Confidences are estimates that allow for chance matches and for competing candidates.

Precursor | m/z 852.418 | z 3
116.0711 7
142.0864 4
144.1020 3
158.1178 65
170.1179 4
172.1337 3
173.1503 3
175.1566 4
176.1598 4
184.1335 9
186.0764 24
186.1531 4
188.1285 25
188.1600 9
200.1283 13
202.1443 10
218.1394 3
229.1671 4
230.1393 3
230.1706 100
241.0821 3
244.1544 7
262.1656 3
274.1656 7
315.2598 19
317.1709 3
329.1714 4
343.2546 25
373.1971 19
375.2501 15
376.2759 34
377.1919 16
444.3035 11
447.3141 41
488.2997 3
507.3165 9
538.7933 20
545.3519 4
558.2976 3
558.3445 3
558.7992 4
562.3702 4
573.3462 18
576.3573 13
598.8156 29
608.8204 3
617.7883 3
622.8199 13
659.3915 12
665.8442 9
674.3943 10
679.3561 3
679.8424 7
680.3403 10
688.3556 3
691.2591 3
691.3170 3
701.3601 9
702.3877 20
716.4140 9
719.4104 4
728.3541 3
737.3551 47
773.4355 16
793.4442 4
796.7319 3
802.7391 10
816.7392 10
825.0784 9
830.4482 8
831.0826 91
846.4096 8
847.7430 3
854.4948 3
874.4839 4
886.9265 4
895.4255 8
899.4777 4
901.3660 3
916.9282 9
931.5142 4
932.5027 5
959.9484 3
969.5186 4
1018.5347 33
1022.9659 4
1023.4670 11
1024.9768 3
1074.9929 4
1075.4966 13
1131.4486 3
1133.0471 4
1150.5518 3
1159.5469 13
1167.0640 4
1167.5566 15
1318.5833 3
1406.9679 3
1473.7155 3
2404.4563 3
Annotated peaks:
mz,ion
376.2759,y1 +K(tmt)
447.3141,y2 +A
576.3573,y3 +E
343.2546,b1 +(tmt)-I
444.3035,b2 +T
573.3462,b3 +E
702.3877,b4 +E
830.4482,b5 +Q
558.2976,b7++ +RE
622.8199,b8++ +E
679.8424,b9++ +N
1473.7155,b10 +D
737.3551,b10++
916.9282,b15++
558.3445,y3-H2O
659.3915,y4-CH4SO
716.4140,y5-CH4SO
773.4355,y6-CH4SO
874.4839,y7-CH4SO
1018.5347,y9-CH4SO
969.5186,b6-NH3
728.3541,b10-H2O++
315.2598,a1
545.3519,a3
674.3943,a4
831.0826,precursor-CH4SO+++
846.4096,precursor-H2O+++
230.1706,cleaved tag
558.7992,b7++ isotope
680.3403,b9++ isotope
Interpretation: (tmt)-ITEEQREENDSGTGGM(ox)EAK(tmt) (prob. 99%)
Molecular formula: C97[13C]8H173N27[15N]2O42S
Calculated mass: 2554.2223 Da
Explained intensity: 52%
Bonds covered: 13 of 18
Protein match: Nesprin-2 (Syne2, Q6ZWQ0)
Measured neutral mass: 2554.232 Da

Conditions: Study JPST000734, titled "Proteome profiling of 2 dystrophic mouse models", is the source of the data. Sampled organism(s): Mus musculus. Sample details: strain: C57BL/6 background; material: tibialis anterior muscle; health: mixed: healthy and Duchenne muscular dystrophy models; multiplexed genotypes: wild type, mdx, mdx52 (3 mice each); fraction: IEF fraction 25. Cleaved with trypsin. Measured on Q Exactive (HCD).